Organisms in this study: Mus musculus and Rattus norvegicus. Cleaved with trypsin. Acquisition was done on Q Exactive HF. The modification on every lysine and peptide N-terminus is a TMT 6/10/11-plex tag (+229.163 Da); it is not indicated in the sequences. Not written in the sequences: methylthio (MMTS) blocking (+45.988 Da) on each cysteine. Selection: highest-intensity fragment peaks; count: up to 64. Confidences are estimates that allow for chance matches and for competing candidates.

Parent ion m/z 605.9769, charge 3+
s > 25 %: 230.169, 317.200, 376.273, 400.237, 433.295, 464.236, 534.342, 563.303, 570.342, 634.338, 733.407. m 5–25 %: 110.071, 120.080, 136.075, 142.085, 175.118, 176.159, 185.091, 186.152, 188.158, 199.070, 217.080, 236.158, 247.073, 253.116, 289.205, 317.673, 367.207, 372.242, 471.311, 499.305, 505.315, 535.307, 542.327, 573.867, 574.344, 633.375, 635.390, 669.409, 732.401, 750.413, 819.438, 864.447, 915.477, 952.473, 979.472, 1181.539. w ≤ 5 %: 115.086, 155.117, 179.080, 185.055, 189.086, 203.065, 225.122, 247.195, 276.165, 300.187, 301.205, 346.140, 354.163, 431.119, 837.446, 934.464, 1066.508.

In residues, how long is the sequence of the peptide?
Peptide length = 13 residues.

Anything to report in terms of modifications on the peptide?
Yep: oxidation on M2.

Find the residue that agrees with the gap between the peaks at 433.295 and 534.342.
The two peaks differ by 101.047; this matches threonine (T), residue mass 101.048.

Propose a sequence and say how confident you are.
SM[Oxidation]VAVMDSDTTGK (prob. 0.99)

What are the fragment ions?
185.055 -> internal-DS-H2O, 189.086 -> internal-DT-CO, 199.070 -> internal-DT-H2O, 203.065 -> internal-DS, 217.080 -> internal-DT, 230.169 -> whole tag, 247.073 -> internal-MD, 289.205 -> a1, 317.200 -> b1, 346.140 -> internal-VMD, 376.273 -> y1, 400.237 -> b2-CH4SO, 433.295 -> y2, 464.236 -> b2, 499.305 -> b3-CH4SO, 534.342 -> y3, 535.307 -> a3, 563.303 -> b3, 570.342 -> b4-CH4SO, 634.338 -> b4, 635.390 -> y4, 669.409 -> b5-CH4SO, 732.401 -> y5-H2O, 733.407 -> b5, 750.413 -> y5, 819.438 -> y6-H2O, 837.446 -> y6, 864.447 -> b6, 915.477 -> b7-CH4SO, 934.464 -> y7-H2O, 952.473 -> y7, 979.472 -> b7, 1066.508 -> b8, 1181.539 -> b9

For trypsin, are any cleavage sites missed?
There are none.

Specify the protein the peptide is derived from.
Calpain small subunit 1 (Capns1, O88456, Mus musculus), residues 146 to 158 (other genes whose proteins hold it: 2).

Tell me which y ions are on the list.
y1, y2, y3, y4, y5, y6 and y7.

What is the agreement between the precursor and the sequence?
Error in ppm: -3.9 (calculated m/z 605.9793).